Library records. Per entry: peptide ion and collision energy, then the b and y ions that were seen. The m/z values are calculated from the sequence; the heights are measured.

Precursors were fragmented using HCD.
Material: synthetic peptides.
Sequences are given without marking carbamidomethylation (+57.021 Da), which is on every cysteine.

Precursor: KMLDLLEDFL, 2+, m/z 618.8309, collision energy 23
132.102[35] y1,
260.143[2] b2,
279.170[29] y2,
357.715[1] b6++,
373.227[7] b3,
394.197[6] y3,
422.236[4] b7++,
479.749[16] b8++,
488.254[7] b4,
523.240[6] y4,
553.284[10] b9++,
601.338[20] b5,
636.324[6] y5,
714.422[31] b6,
749.408[2] y6,
843.464[25] b7,
864.435[1] y7,
958.491[100] b8,
977.519[3] y8,
1105.560[70] b9

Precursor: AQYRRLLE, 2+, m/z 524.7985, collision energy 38
148.060[50] y1,
200.103[89] b2,
261.145[34] y2,
338.188[100] b5++,
394.730[41] b6++,
425.251[20] y6++,
451.272[36] b7++,
489.280[7] y7++,
519.267[7] b4,
530.330[36] y4,
788.453[7] b6

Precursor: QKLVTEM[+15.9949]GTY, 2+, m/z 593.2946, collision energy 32
182.081[100] y1,
257.161[7] b2,
283.129[25] y2,
370.245[35] b3,
469.313[15] b4,
487.186[8] y4,
699.404[7] b6,
717.276[7] y6,
903.460[5] b8

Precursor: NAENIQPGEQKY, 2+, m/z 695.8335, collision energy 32
182.081[4] y1,
186.087[29] b2,
310.176[9] y2,
315.130[28] b3,
429.173[17] b4,
438.235[6] y3,
542.257[17] b5,
567.277[2] y4,
624.299[5] y5,
670.315[2] b6,
721.352[100] y6,
849.410[7] y7,
962.494[6] y8,
1076.537[10] y9,
1205.580[8] y10

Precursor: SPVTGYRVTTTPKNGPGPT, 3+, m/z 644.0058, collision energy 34
120.066[11] y1,
185.092[63] b2,
217.118[51] y2,
274.140[10] y3,
284.160[19] b3,
371.193[31] y4,
381.201[2] b7++,
384.206[7] y8++,
385.208[10] b4,
428.214[24] y5,
542.257[8] y6,
585.312[3] y12++,
663.362[3] y13++,
670.352[5] y7,
744.894[5] y14++,
761.394[5] b7,
767.405[36] y8,
773.405[41] y15++,
780.412[4] b15++,
823.928[100] y16++,
868.452[5] y9,
873.463[46] y17++,
921.989[3] y18++,
969.500[4] y10,
1062.558[3] b10,
1070.548[3] y11,
1163.605[4] b11,
1169.616[3] y12

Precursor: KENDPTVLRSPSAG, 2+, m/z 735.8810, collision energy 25
258.145[4] b2,
331.161[7] y4,
372.188[5] b3,
418.193[4] y5,
487.215[100] b4,
492.777[4] y10++,
570.804[2] b10++,
574.294[9] y6,
619.330[2] b11++,
662.846[8] b12++,
671.833[4] y13++,
685.315[2] b6,
687.378[14] y7,
698.365[14] b13++,
784.384[7] b7,
786.447[4] y8,
887.495[4] y9,
897.468[4] b8,
984.547[97] y10,
1053.569[2] b9,
1099.574[4] y11,
1140.601[2] b10,
1213.617[10] y12,
1342.660[6] y13

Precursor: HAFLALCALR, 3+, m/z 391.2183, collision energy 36
175.119[69] y1,
209.103[99] b2,
288.203[28] y2,
356.172[64] b3,
359.240[49] y3,
469.256[43] b4,
519.271[100] y4,
540.293[34] b5,
632.355[16] y5

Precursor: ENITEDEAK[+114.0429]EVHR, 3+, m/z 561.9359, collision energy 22
175.119[1] y1,
244.093[9] b2,
312.178[3] y2,
357.177[2] b3,
391.717[2] y5++,
427.236[2] y6++,
491.757[3] y7++,
540.289[3] y4,
549.270[18] y8++,
613.792[34] y9++,
664.315[100] y10++,
720.857[26] y11++,
777.879[3] y12++